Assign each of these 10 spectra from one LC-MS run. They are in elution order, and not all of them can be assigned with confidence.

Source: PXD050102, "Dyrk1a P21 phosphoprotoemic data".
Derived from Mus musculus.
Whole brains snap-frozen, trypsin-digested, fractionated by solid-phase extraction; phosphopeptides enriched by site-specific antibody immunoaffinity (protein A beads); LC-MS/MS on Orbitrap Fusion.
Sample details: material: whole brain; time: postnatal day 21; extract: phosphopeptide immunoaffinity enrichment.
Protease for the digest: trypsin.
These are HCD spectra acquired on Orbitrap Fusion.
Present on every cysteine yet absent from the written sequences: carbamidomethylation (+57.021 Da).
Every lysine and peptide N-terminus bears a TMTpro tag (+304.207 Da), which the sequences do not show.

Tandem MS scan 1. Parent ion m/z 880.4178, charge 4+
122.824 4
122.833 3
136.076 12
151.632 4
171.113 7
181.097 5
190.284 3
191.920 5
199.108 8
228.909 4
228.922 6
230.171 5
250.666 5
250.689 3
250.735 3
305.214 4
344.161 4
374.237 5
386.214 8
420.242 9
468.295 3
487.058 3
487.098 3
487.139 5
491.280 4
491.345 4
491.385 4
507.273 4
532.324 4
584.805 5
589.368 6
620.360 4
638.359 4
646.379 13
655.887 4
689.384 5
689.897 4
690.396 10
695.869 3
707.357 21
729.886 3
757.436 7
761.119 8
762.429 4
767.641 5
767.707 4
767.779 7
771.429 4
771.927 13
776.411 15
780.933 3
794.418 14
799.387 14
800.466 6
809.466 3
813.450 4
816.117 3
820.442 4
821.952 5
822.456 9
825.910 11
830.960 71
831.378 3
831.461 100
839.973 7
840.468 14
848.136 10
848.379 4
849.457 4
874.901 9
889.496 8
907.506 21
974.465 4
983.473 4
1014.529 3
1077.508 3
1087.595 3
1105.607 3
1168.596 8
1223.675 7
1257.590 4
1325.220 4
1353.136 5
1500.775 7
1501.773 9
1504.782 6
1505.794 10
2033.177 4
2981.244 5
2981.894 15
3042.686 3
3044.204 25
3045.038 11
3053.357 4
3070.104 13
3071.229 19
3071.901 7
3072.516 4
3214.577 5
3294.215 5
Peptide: N(deam)SLSSLPTYSTGGAEPT(ph)TNSPGGHLPSHGPGR
Confidence in the match: 0.90
Mods: deamidation on N1 and phosphorylation on T17
Monoisotopic mass: 3517.6436 Da
Matched intensity: 21%
Backbone bonds with an ion: 12 of 31
Organism: Mus musculus
Identified fragments:
* 136.076 = immonium Y
* 305.214 = cleaved tag
* 386.214 = y4
* 420.242 = b1
* 507.273 = b2
* 584.805 = y12++
* 620.360 = b3
* 689.384 = b4-H2O
* 707.357 = y7
* 776.411 = b5-H2O
* 794.418 = b5
* 820.442 = y8
* 825.910 = y17-H3PO4++
* 874.901 = y17++
* 889.496 = b6-H2O
* 907.506 = b6
* 1014.529 = y10
* 1087.595 = b8-H2O
* 1105.607 = b8
* 1168.596 = y12
* 1257.590 = y26-H3PO4++

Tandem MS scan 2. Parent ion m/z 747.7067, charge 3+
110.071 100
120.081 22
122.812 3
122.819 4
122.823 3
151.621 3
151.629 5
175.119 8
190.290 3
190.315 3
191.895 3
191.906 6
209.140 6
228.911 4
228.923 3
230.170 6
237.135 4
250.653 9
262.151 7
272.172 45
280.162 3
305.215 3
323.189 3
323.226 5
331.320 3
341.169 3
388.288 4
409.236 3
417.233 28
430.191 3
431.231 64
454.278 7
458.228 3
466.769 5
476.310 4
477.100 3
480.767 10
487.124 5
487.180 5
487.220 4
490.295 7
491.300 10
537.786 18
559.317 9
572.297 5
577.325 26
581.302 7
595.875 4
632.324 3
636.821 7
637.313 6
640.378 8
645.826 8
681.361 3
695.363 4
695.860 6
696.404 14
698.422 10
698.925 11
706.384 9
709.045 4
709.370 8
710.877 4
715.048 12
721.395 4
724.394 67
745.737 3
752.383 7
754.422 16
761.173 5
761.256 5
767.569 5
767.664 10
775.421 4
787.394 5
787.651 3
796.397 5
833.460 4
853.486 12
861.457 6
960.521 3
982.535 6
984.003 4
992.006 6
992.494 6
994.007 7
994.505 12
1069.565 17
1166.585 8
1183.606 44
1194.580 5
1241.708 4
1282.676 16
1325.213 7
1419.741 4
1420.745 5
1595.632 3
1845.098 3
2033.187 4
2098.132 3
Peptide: GQSFHVNSEVNSVLS(ph)PR
Confidence in the match: 0.98
Mods: phosphorylation on S15
Monoisotopic mass: 2240.0912 Da
Matched intensity: 67%
Backbone bonds with an ion: 12 of 16
Organism: Mus musculus
Identified fragments:
* 110.071 = immonium H
* 120.081 = immonium F
* 175.119 = y1
* 209.140 = internal-HV-CO
* 237.135 = internal-HV
* 272.172 = y2
* 305.215 = cleaved tag
* 430.191 = internal-VNSE
* 431.231 = b5++
* 454.278 = y4-H3PO4
* 480.767 = b6++
* 490.295 = b2
* 537.786 = b7++
* 559.317 = b3-H2O
* 572.297 = b8-H2O++
* 577.325 = b3
* 581.302 = b8++
* 636.821 = b9-H2O++
* 637.313 = b9-NH3++
* 640.378 = y6-H3PO4
* 645.826 = b9++
* 695.363 = b10++
* 695.860 = b10++ M+1
* 696.404 = a4
* 706.384 = b4-H2O
* 715.048 = precursor-H3PO4+++
* 724.394 = b4
* 752.383 = b11++
* 754.422 = y7-H3PO4
* 787.394 = b12-NH3++
* 833.460 = a5
* 853.486 = y8-H3PO4
* 861.457 = b5
* 960.521 = b6
* 982.535 = y9-H3PO4
* 1069.565 = y10-H3PO4
* 1183.606 = y11-H3PO4
* 1282.676 = y12-H3PO4
* 1419.741 = y13-H3PO4
* 1420.745 = y13-H3PO4 M+1

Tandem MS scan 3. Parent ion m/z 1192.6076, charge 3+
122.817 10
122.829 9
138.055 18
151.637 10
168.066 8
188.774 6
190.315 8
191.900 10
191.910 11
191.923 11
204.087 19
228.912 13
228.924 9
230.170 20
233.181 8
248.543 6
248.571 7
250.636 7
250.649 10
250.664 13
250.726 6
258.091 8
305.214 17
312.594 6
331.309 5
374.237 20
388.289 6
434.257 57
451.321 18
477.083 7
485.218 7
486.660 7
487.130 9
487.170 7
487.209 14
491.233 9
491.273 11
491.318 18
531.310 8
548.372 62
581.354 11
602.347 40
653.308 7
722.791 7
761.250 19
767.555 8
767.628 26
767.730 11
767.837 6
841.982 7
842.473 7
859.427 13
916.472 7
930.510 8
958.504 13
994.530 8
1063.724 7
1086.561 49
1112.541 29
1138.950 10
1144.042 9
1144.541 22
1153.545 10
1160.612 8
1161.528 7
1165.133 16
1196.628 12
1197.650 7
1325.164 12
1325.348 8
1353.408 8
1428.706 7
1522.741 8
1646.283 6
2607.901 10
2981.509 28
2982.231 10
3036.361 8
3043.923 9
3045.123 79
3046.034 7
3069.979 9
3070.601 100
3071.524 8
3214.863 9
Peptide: EPAPCVQPPTVEANAM(ox)QTGDKT(ph)PK with an M+1 precursor
Confidence in the match: 0.85
Mods: oxidation on M16 and phosphorylation on T22
Monoisotopic mass: 3573.8030 Da
Matched intensity: 27%
Backbone bonds with an ion: 9 of 23
Organism: Mus musculus
Identified fragments:
* 305.214 = cleaved tag
* 434.257 = b1
* 451.321 = y1
* 485.218 = internal-PCVQ
* 531.310 = b2
* 548.372 = y2
* 581.354 = y4++
* 602.347 = b3
* 653.308 = internal-PAPCVQ
* 841.982 = y10-H3PO4++
* 859.427 = b5
* 930.510 = a6
* 958.504 = b6
* 1063.724 = y4-H3PO4
* 1086.561 = b7
* 1522.741 = y22++

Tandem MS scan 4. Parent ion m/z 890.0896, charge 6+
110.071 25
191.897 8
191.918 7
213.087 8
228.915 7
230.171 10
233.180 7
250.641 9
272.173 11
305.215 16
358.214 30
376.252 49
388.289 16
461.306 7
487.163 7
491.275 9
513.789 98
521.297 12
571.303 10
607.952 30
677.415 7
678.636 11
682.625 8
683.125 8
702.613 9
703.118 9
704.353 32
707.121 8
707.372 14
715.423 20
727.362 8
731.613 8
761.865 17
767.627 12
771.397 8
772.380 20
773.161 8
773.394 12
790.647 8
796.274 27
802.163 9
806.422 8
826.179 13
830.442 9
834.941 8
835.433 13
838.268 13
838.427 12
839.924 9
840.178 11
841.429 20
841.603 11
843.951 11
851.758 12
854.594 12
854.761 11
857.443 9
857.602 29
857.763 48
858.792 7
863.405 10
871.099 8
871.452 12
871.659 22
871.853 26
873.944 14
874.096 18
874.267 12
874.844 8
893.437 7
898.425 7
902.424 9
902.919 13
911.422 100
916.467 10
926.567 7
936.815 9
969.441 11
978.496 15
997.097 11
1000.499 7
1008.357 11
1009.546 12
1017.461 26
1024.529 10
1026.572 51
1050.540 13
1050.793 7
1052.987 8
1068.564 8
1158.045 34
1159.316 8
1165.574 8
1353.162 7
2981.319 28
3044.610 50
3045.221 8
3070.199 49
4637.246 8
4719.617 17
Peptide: APS(ph)DDGS(ph)LKSSS(ph)PTSHWKPLAPDPSDDEHDPVDSISRPR
Confidence in the match: 0.25
Not ruled out: APS(ph)DDGS(ph)LKSS(ph)SPTSHWKPLAPDPSDDEHDPVDSISRPR, 0.15; APS(ph)DDGS(ph)LKS(ph)SSPTSHWKPLAPDPSDDEHDPVDSISRPR, 0.10; APS(ph)DDGS(ph)LKSSSPTS(ph)HWKPLAPDPSDDEHDPVDSISRPR, 0.10
Identified fragments (best match):
* 110.071 = immonium H
* 213.087 = internal-PD
* 272.173 = y2
* 305.215 = cleaved tag
* 358.214 = y6++
* 376.252 = b1
* 513.789 = y9++
* 571.303 = y10++
* 607.952 = y16+++
* 678.636 = y18+++
* 704.353 = y12++
* 715.423 = y6
* 761.865 = y13++
* 771.397 = b9-H3PO4++
* 830.442 = y7
* 902.424 = y16-H2O++
* 902.919 = y16-NH3++
* 911.422 = y16++
* 916.467 = y22+++
* 978.496 = y23+++
* 1009.546 = y9-NH3
* 1017.461 = y18++
* 1026.572 = y9
* 1052.987 = y19++
* 1158.045 = y21++

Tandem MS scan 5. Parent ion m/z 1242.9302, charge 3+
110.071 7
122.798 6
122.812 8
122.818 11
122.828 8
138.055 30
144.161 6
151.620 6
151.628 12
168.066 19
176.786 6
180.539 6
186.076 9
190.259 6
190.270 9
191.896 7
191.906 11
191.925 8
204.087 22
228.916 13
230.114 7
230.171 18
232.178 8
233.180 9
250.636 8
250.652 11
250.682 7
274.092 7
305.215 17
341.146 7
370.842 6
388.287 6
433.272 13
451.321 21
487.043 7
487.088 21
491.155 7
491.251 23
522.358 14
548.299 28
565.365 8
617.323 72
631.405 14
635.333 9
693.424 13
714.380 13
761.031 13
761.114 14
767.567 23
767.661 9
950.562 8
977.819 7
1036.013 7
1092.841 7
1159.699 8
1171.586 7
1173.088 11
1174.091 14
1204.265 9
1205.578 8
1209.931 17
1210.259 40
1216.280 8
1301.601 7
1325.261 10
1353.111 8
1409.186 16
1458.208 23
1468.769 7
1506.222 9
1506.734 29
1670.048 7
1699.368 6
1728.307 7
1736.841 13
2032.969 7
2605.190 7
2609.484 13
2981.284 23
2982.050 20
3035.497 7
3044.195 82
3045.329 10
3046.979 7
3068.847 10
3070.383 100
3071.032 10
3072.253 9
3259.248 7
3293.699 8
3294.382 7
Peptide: QDS(ph)PPPPYDTYPRPPSMSCASPYVEAK with an M+1 precursor
Confidence in the match: 0.85
Mods: phosphorylation on S3
Monoisotopic mass: 3724.7440 Da
Matched intensity: 24%
Backbone bonds with an ion: 7 of 26
Organism: Mus musculus
Identified fragments:
* 305.215 = cleaved tag
* 433.272 = b1
* 451.321 = y1
* 522.358 = y2
* 548.299 = b2
* 617.323 = b3-H3PO4
* 714.380 = b4-H3PO4
* 1173.088 = y18++
* 1209.931 = precursor-H3PO4+++
* 1210.259 = precursor-H3PO4+++ M+1
* 1409.186 = y22++
* 1506.222 = y24++
* 1506.734 = y24++ M+1

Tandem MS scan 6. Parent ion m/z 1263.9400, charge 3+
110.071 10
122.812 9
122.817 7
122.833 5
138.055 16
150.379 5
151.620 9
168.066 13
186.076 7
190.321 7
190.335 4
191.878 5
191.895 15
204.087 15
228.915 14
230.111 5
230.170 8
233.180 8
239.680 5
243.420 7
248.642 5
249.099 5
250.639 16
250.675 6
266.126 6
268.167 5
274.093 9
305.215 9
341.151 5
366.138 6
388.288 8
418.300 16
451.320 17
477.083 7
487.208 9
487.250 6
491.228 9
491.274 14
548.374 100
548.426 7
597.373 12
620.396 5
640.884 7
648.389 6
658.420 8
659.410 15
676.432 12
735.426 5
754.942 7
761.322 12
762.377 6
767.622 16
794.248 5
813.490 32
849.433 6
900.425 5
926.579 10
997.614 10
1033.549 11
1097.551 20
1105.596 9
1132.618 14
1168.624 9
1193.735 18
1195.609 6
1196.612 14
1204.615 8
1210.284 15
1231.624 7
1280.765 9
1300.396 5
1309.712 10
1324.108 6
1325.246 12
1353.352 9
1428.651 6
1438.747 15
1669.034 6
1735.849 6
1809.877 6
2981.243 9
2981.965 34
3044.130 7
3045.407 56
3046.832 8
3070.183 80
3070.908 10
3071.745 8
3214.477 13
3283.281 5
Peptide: LTETMTN(deam)VLEGDS(ph)M(ox)DQDVESPVAIHQPK
Confidence in the match: 0.35
Not ruled out: LTETMT(ph)NVLEGDSM(ox)DQDVESPVAIHQPK with an M+1 precursor, 0.20; LTET(ph)MTNVLEGDSM(ox)DQDVESPVAIHQPK with an M+1 precursor, 0.15; LTETM(ox)TNVLEGDS(ph)MDQDVESPVAIHQPK with an M+1 precursor, 0.10
Organism: Mus musculus
Identified fragments (best match):
* 110.071 = immonium H
* 268.167 = internal-PVA
* 305.215 = cleaved tag
* 418.300 = b1
* 451.320 = y1
* 548.374 = y2
* 597.373 = y8++
* 620.396 = a3
* 640.884 = y9++
* 648.389 = b3
* 658.420 = y3-H2O
* 659.410 = y3-NH3
* 676.432 = y3
* 754.942 = y11++
* 813.490 = y4
* 926.579 = y5
* 997.614 = y6
* 1193.735 = y8
* 1280.765 = y9

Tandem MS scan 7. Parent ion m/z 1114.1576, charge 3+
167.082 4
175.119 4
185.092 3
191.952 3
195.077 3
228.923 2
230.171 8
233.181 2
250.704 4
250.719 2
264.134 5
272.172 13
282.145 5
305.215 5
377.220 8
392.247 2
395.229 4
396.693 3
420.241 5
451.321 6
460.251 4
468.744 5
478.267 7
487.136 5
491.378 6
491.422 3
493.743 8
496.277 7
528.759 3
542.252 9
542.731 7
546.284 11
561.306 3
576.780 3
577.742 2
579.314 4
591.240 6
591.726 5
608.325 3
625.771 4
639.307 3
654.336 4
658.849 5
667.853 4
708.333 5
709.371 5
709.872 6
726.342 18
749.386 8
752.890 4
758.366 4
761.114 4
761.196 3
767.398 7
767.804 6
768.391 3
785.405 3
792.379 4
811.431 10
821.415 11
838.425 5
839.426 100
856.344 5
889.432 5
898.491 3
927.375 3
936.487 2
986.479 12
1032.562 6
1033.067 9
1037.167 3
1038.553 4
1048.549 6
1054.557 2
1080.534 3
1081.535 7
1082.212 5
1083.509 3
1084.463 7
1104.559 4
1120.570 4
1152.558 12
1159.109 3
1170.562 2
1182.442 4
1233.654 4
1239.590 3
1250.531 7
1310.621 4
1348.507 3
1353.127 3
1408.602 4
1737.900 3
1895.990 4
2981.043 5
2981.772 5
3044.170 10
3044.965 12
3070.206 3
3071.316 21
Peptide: SSCSLPPSLTTSTLASPS(ph)PPS(ph)S(ph)GHSTPR
Confidence in the match: 0.75
Not ruled out: SSCSLPPSLTT(ph)STLASPSPPS(ph)S(ph)GHSTPR, 0.05
Identified fragments (best match):
* 175.119 = y1
* 264.134 = internal-PPS-H2O
* 272.172 = y2
* 282.145 = internal-PPS
* 305.215 = cleaved tag
* 392.247 = b1
* 395.229 = internal-SLPP
* 460.251 = y4
* 496.277 = internal-PPSLT
* 542.731 = y10-H3PO4++
* 591.726 = y10++
* 639.307 = b3
* 654.336 = y6
* 708.333 = b4-H2O
* 726.342 = b4
* 811.431 = a5
* 821.415 = b5-H2O
* 839.426 = b5
* 936.487 = b6
* 1084.463 = y10-H3PO4
* 1120.570 = b8
* 1182.442 = y10
* 1233.654 = b9
* 1348.507 = y12-H3PO4

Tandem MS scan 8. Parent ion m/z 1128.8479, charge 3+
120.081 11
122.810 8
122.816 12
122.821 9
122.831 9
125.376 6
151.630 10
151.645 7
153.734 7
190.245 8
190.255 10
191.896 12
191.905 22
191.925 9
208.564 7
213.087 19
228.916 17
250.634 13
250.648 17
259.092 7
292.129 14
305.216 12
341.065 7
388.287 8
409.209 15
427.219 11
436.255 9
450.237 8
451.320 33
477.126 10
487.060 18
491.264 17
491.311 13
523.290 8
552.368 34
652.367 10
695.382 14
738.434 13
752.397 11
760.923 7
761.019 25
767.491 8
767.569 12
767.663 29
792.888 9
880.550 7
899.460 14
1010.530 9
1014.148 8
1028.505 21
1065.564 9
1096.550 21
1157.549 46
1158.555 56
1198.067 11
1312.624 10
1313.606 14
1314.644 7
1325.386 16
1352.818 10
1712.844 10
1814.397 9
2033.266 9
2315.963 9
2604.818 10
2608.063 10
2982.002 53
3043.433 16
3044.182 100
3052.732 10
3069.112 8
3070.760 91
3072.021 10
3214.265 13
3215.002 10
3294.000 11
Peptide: MSATGFEEPDLTYQVSESDSS(ph)GETK with an M+1 precursor
Confidence in the match: 0.35
Not ruled out: MSATGFEEPDLTYQVSESDS(ph)SGETK with an M+1 precursor, 0.30; MSATGFEEPDLTYQVSES(ph)DSSGETK with an M+1 precursor, 0.30
Organism: Mus musculus
Identified fragments (best match):
* 120.081 = immonium F
* 305.216 = cleaved tag
* 427.219 = internal-PDLT
* 436.255 = b1
* 451.320 = y1
* 523.290 = b2
* 552.368 = y2
* 695.382 = b4
* 738.434 = y4
* 752.397 = b5
* 899.460 = b6
* 1028.505 = b7
* 1096.550 = y8-H3PO4
* 1157.549 = b8
* 1158.555 = b8 M+1
* 1312.624 = y10-H3PO4

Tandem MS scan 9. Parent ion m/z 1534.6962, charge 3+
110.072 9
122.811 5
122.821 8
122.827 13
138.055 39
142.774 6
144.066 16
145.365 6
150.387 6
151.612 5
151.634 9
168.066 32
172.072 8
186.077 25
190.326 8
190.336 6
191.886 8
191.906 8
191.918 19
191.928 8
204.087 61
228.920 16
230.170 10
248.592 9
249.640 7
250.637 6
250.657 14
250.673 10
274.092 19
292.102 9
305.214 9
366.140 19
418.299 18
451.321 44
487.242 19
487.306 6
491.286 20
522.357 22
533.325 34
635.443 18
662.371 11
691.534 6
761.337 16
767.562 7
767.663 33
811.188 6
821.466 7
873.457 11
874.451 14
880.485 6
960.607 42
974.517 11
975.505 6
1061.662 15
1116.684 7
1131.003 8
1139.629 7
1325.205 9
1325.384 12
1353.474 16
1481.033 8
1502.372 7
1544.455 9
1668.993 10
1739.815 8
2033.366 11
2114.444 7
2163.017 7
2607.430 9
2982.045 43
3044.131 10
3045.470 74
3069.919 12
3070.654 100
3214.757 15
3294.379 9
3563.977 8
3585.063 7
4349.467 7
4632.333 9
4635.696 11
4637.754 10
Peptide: IDEPNTPYHNMIGDDEDAYS(ph)DSEGNEVM(ox)TPDILAK with an M+2 precursor
Confidence in the match: 0.30
Not ruled out: IDEPNTPYHNMIGDDEDAYSDS(ph)EGNEVM(ox)TPDILAK with an M+2 precursor, 0.30; IDEPNTPYHNMIGDDEDAY(ph)SDSEGNEVM(ox)TPDILAK with an M+2 precursor, 0.10; IDEPNTPY(ph)HNMIGDDEDAYSDSEGNEVM(ox)TPDILAK with an M+2 precursor, 0.10
Identified fragments (best match):
* 110.072 = immonium H
* 305.214 = cleaved tag
* 418.299 = b1
* 451.321 = y1
* 522.357 = y2
* 533.325 = b2
* 635.443 = y3
* 662.371 = b3
* 873.457 = b5
* 960.607 = y6
* 974.517 = b6
* 1061.662 = y7
* 1131.003 = b17++
* 3294.379 = b27-H3PO4

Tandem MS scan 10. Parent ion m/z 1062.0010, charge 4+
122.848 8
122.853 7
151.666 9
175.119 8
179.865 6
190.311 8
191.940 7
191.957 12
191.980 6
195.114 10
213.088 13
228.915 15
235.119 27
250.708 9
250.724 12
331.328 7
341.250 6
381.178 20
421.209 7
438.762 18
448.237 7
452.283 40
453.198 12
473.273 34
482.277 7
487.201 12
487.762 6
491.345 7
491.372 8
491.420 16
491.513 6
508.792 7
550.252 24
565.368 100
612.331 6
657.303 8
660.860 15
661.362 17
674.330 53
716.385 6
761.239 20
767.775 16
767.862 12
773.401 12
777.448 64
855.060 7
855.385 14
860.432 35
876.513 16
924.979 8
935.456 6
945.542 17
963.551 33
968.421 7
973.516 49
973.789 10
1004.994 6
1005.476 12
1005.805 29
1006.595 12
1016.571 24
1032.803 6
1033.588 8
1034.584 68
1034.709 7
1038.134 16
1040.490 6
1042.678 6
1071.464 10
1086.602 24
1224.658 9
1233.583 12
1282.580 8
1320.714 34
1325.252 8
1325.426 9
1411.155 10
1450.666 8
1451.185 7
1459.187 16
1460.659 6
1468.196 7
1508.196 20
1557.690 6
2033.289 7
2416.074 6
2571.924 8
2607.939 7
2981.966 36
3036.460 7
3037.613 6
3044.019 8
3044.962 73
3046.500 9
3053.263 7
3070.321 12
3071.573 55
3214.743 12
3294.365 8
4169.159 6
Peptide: FLPDVSAPPPEEPHS(ph)DS(ph)EGAGSGAQPHLLSVPELCR with an M+1 precursor
Confidence in the match: 0.75
Not ruled out: FLPDVSAPPPEEPHS(ph)DSEGAGS(ph)GAQPHLLSVPELCR with an M+1 precursor, 0.05; FLPDVSAPPPEEPHSDS(ph)EGAGS(ph)GAQPHLLSVPELCR with an M+1 precursor, 0.05
Organism: Mus musculus
Identified fragments (best match):
* 175.119 = y1
* 195.114 = internal-PP
* 213.088 = internal-PD
* 235.119 = internal-PH
* 421.209 = internal-PPPE
* 448.237 = y3
* 452.283 = b1
* 453.198 = internal-PPEE
* 550.252 = internal-PPPEE
* 565.368 = b2
* 612.331 = y10++
* 657.303 = y5-NH3
* 660.860 = y11++
* 661.362 = y11++ M+1
* 674.330 = y5
* 773.401 = y6
* 777.448 = b4
* 860.432 = y7
* 876.513 = b5
* 924.979 = y18++
* 945.542 = b6-H2O
* 963.551 = b6
* 973.516 = y8
* 1006.595 = a7
* 1016.571 = b7-H2O
* 1034.584 = b7
* 1086.602 = y9
* 1320.714 = y11